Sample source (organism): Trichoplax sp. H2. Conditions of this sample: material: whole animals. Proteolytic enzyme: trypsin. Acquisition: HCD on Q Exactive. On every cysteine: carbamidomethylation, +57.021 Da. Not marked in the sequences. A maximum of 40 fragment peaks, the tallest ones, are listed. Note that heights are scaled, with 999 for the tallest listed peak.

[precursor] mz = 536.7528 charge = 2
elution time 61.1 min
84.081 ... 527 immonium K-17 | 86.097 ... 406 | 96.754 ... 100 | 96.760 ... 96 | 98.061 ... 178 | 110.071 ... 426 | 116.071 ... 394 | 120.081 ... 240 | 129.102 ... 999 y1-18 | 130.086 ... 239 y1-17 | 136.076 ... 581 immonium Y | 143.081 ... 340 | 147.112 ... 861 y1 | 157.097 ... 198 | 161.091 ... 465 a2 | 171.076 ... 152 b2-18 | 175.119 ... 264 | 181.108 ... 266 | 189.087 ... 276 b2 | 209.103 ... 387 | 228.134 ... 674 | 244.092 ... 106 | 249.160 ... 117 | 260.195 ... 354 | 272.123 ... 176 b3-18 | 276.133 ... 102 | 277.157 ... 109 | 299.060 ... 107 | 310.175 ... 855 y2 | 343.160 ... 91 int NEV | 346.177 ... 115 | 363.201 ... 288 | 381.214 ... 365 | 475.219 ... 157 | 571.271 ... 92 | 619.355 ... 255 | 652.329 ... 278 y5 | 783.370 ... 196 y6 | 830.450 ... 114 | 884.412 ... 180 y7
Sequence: STTMNEVYK (99%)
Modifications: none
Chemical formula: C45H73N11O17S
Error: +0.4 ppm
Share of listed intensity explained: 48%
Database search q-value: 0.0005
Neutral mass: 1071.491 Da
Residues whose order the peaks leave open: S1-T2, N5-V7